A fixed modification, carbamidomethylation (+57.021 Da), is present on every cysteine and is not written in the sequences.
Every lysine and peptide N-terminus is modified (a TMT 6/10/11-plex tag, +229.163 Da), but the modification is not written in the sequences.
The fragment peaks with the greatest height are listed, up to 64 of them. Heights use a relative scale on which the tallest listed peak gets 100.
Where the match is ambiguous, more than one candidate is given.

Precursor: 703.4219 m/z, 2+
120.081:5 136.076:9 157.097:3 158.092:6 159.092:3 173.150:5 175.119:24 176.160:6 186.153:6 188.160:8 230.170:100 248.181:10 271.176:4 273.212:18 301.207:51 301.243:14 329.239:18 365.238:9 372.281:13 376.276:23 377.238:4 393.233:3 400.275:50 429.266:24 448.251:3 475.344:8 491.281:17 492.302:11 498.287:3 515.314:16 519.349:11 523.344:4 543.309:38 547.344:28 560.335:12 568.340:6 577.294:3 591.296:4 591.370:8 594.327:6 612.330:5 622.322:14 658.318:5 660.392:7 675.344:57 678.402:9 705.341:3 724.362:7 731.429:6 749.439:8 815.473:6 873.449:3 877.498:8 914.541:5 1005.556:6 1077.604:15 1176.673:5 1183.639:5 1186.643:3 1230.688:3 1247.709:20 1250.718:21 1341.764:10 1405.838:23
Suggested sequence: VYVSAQQILR
Match probability: 0.99
Runners-up: none found
Modifications: only the fixed ones | Molecular formula: C61[13C]4H109N16[15N]O17 | Cleavages seen: 8 of 9 | Neutral mass: 1404.829 Da
Annotated peaks:
y1 175.119
y7 815.473
y8 914.541
y9 1077.604
b1 329.239
b2 492.302
b3 591.370
b4 678.402
b5 749.439
b6 877.498
b7 1005.556
y1-NH3 158.092
y2-NH3 271.176
b4-H2O 660.392
b5-H2O 731.429
a1 301.243
parent 1405.838
Y immonium 136.076
tag ion 230.170

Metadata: The protease here was trypsin. Spectra were acquired on Q Exactive. Fragment m/z values are singly charged equivalents where a charge could be assigned, and as recorded otherwise.